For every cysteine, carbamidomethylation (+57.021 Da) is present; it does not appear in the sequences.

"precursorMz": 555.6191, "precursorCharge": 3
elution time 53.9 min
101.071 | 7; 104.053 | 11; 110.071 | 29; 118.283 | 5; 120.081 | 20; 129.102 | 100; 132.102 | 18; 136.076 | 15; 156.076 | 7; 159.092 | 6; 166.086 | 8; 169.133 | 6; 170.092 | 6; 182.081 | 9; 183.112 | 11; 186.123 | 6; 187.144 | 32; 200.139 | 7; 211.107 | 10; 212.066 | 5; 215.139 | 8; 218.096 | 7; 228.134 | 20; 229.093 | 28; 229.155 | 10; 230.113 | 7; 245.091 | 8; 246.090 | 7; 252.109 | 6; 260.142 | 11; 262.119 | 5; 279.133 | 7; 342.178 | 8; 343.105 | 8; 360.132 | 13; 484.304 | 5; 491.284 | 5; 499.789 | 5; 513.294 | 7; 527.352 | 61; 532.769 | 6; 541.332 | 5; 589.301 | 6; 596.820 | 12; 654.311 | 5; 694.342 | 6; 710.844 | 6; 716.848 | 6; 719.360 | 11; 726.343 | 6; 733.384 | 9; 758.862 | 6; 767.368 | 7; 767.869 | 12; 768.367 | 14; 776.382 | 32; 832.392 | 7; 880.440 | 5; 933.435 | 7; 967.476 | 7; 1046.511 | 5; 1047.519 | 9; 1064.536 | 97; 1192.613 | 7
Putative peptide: INNMKPSFTRENTL
P(correct): 0.99
Formula: C71H117N21O23S
Calculated mass: 1663.8352 Da
Precursor mass error: +0.2 ppm
Explained intensity: 50%
From protein: NADH-ubiquinone oxidoreductase chain 4 (MT-ND4, P03905)
Taxon: Homo sapiens
Precursor neutral mass: 1663.835 Da
Peptide ends: one end was not made by the enzyme
Stretches of unproven order: T9-N12
Ions assigned: 1064.54: y9, 776.38: y13(2+), 229.09: internal NN, 228.13: b2, 120.08: F immonium, 132.10: y1, 768.37: b7-NH3, 360.13: internal NNM, 596.82: y10(2+), 767.87: y13-NH3(2+), 104.05: M immonium, 260.14: internal MK, 719.36: y12(2+), 211.11: b2-NH3, 1047.52: y9-NH3, 733.38: y6, 215.14: y2-H2O, 342.18: b3, 218.10: internal NM-CO, 767.37: b13(2+), 967.48: y8, 200.14: a2, 1192.61: y10, 246.09: internal NM, 716.85: b12(2+), 532.77: y9(2+), 758.86: b13-NH3(2+), 710.84: y12-NH3(2+), 880.44: y7, 1046.51: y9-H2O

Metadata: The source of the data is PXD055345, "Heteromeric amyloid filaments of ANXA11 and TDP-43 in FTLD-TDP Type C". Organism: Homo sapiens. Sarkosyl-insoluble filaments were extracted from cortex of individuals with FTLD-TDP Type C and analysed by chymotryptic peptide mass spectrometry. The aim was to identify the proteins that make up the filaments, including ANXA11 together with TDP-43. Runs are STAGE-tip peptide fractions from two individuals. The sample: material: prefrontal cortex, sarkosyl-insoluble filament extract; clinical group: FTLD-TDP type C; extract: sarkosyl-insoluble, chymotrypsin digest; fraction: 4. The proteins were cleaved with chymotrypsin. Mass spectrometer Q Exactive Plus, fragmentation HCD.